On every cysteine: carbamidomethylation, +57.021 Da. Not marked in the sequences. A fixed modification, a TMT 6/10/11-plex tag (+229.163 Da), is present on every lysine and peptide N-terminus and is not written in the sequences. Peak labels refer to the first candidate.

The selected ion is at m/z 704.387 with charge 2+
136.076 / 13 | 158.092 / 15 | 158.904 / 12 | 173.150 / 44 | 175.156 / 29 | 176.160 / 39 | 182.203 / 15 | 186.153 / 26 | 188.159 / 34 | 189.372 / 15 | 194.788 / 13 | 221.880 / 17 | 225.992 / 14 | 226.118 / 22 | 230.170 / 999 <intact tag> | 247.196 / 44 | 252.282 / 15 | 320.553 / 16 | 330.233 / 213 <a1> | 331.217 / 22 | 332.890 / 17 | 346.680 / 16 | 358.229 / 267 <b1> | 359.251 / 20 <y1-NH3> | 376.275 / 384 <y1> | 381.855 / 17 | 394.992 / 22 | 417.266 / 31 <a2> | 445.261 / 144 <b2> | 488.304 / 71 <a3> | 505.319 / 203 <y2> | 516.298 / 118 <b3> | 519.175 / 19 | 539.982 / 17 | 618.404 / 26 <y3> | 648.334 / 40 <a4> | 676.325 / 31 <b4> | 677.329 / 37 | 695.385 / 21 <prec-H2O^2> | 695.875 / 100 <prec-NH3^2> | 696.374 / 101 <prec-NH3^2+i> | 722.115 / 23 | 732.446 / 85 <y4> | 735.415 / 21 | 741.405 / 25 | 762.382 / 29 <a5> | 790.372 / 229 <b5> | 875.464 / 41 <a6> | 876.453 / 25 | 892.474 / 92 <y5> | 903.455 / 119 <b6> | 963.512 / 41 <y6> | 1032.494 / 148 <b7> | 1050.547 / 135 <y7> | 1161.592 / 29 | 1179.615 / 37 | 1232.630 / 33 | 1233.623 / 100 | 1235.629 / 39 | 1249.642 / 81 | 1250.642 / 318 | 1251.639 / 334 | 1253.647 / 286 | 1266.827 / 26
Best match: QSACNLEK
Confidence in the match: very strong
Mods: only the fixed ones
Molecular formula: C53[13C]8H104N14[15N]2O19S
Monoisotopic mass: 1406.7593 Da
Explained intensity: 66%
Bond coverage: 7 of 7
Source protein: Myosin-9 (MYH9, P35579)

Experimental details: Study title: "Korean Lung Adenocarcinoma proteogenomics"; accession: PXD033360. The analysed material came from Homo sapiens. Recorded for this sample: material: lung tissue; clinical group: never-smoker lung adenocarcinoma without EGFR or ALK alteration; extract: tryptic peptides, high-pH reversed-phase fraction, global proteome; fraction: 13. The digest was prepared with trypsin. Precursors were fragmented using HCD; instrument: Q Exactive.